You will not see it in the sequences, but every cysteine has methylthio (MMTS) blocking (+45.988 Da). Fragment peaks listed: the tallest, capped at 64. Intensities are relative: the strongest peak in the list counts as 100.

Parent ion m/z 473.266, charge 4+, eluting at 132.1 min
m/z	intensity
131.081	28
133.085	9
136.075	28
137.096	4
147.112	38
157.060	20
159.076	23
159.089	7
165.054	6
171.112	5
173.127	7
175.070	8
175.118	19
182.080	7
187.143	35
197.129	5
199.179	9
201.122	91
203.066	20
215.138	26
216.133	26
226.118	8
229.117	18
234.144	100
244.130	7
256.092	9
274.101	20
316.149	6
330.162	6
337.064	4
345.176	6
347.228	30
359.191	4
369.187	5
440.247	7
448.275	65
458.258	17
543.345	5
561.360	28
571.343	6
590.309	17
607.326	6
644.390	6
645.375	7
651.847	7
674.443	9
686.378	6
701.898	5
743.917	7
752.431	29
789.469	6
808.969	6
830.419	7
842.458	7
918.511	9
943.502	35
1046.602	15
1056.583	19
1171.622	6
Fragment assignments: 147.11 -> y1 | 234.14 -> y2 | 347.23 -> y3 | 448.28 -> y4 | 561.36 -> y5 | 674.44 -> y6 | 789.47 -> y7 | 918.51 -> y8 | 1046.60 -> y9 | 644.39 -> y11^2 | 752.43 -> y13^2 | 808.97 -> y14^2 | 159.08 -> b2 | 274.10 -> b3 | 216.13 -> y2-H2O | 543.35 -> y5-H2O | 571.34 -> y10-H2O^2 | 743.92 -> y13-NH3^2 | 256.09 -> b3-H2O | 131.08 -> a2 | 173.13 -> int(IS-CO) | 175.07 -> int(SD-CO) | 187.14 -> int(IT-CO) | 197.13 -> int(IT-H2O) | 201.12 -> int(IS) | 203.07 -> int(SD) | 215.14 -> int(IT) | 229.12 -> int(DI) | 244.13 -> int(DK) | 316.15 -> int(SDI) | 330.16 -> int(DIT) | 345.18 -> int(TDK) | 458.26 -> int(ITDK)
Peptide call: ASDITDKLKEDILTISK (0.99)
Theoretical neutral mass: 1889.0357 Da; Intensity explained: 73%; Bond coverage: 13 of 16; Source protein: Dynein light chain 1, cytoplasmic (DYN2, Q02647); Species: Saccharomyces cerevisiae; Precursor neutral mass: 1889.035 Da

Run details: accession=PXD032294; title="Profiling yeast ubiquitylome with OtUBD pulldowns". The biological material was derived from Saccharomyces cerevisiae. The sample: material: whole cell lysate, affinity pulldown eluate; medium: YPD; time: mid-exponential phase. Protein cleavage by trypsin. Tandem mass spectra were obtained on Q Exactive.